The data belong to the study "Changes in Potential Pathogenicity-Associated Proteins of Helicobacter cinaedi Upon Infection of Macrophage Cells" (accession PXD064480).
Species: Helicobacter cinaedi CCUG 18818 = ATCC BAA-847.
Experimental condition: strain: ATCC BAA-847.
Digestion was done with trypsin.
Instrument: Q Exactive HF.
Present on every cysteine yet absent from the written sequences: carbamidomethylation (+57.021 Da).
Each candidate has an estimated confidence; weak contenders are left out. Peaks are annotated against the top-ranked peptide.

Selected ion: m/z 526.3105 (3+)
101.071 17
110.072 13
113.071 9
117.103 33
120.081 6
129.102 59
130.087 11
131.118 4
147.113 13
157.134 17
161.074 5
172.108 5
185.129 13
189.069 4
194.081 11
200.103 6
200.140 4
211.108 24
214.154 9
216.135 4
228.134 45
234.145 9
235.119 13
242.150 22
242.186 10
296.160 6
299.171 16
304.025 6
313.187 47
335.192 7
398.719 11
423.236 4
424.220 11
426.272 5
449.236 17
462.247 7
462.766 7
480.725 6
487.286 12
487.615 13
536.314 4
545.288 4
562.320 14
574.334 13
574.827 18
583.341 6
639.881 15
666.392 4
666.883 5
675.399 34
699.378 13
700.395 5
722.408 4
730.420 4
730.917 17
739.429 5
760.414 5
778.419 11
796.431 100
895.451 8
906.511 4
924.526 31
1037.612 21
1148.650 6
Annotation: 147.113 -> y1 +K, 234.145 -> y2 +S, 335.192 -> y3 +T, 449.236 -> y4 +N, 562.320 -> y5 +I, 699.378 -> y6 +H, 796.431 -> y7 +P, 398.719 -> y7²⁺, 924.526 -> y8 +K, 462.766 -> y8²⁺, 1037.612 -> y9 +I, 583.341 -> y10²⁺ +Q, 639.881 -> y11²⁺ +L, 675.399 -> y12²⁺ +A, 739.429 -> y13²⁺ +Q, 228.134 -> b2 +VQ, 299.171 -> b3 +A, 129.102 -> y1-H2O, 130.087 -> y1-NH3, 216.135 -> y2-H2O, 545.288 -> y5-NH3, 778.419 -> y7-H2O, 906.511 -> y8-H2O, 1148.650 -> y10-NH3, 574.334 -> y10-H2O²⁺, 574.827 -> y10-NH3²⁺, 666.392 -> y12-H2O²⁺, 666.883 -> y12-NH3²⁺, 730.420 -> y13-H2O²⁺, 730.917 -> y13-NH3²⁺, 211.108 -> b2-NH3, 200.140 -> a2, 157.134 -> int(AL-CO), 172.108 -> int(QA-CO), 185.129 -> int(AL), 200.103 -> int(QA), 214.154 -> int(LQ-CO), 235.119 -> int(PH), 242.150 -> int(LQ), 242.186 -> int(IK), 313.187 -> int(QAL), 426.272 -> int(ALQI), 462.247 -> int(PHIN), 101.071 -> immonium Q, 110.072 -> immonium H
Sequences that fit: {"VQALQIKPHINTSK": 0.99}
Formula: C70H121N21O20 | Theoretical neutral mass: 1575.9097 Da | Bonds covered: 13 of 13 | Measured neutral mass: 1575.910 Da | Order not fixed by the main ion series: none